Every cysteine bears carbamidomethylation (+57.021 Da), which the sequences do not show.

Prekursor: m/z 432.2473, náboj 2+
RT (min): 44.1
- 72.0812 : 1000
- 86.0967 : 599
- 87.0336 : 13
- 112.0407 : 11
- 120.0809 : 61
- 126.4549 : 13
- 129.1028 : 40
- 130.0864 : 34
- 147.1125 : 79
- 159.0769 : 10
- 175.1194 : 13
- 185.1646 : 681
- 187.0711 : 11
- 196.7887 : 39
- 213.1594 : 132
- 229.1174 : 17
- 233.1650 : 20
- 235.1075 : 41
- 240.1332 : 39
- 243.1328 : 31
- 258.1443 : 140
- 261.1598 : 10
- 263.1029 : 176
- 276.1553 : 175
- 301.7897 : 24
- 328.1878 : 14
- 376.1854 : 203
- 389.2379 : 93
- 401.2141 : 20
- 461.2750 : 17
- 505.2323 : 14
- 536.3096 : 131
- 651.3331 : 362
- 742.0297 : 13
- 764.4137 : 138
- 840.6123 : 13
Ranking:
1) VLDFIEK [0.99]
Modifications: none; Mass error: +0.0 ppm; Intensity explained: 95%; Bonds covered: 6 of 6; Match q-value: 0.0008; Species: Sordaria macrospora; Neutral mass: 862.480 Da; Cleavage: one end was not made by the enzyme; Order not shown by the fragments: none
Interpreted peaks:
y1 147.1125
y2 276.1553
y3 389.2379
y4 536.3096
y5 651.3331
y6 764.4137
b2 213.1594
b3 328.1878
y1-H2O 129.1028
y1-NH3 130.0864
y2-H2O 258.1443
a2 185.1646
internal LD 229.1174
internal FI-CO 233.1650
internal DF-CO 235.1075
internal IE 243.1328
internal FI 261.1598
internal DF 263.1029
internal LDF 376.1854
internal DFIE 505.2323
immonium V 72.0812
immonium L/I 86.0967
immonium F 120.0809

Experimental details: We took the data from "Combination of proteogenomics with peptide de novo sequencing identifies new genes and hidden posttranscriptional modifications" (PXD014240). This sample is of Sordaria macrospora origin. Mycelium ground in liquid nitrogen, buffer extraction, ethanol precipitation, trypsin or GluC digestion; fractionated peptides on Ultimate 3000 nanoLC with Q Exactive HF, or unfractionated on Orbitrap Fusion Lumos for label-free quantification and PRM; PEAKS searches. Conditions of this sample: strain: R19027 (wild type); genotype: wild type; genome: PRJNA391581; material: mycelium; time: 7 days; medium: BMM liquid medium; method: trypsin digestion, pH 8. The proteins underwent trypsin digestion.